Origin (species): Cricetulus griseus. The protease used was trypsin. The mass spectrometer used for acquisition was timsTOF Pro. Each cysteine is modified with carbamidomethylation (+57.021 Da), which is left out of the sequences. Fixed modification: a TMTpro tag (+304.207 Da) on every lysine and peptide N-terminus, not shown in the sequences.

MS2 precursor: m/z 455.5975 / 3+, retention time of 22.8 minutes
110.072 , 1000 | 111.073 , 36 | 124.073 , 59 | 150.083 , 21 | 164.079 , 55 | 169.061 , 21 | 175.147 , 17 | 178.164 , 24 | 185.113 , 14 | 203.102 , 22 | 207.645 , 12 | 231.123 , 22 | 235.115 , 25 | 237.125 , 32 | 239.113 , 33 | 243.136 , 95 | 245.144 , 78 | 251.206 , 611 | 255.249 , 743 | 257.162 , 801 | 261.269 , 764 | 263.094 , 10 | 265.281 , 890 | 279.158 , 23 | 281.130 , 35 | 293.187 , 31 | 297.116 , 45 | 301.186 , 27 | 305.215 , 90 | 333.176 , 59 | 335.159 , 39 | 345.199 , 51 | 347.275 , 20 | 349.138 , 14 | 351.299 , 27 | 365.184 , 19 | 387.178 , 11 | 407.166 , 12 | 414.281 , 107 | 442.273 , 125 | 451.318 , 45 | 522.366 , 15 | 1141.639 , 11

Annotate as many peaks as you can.
y1 +K 451.318
y2 +A 522.366
b1 +H 442.273
a1 414.281
H immonium 110.072
whole tag 305.215

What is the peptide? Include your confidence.
1) HEQGSAK | fairly high, 90%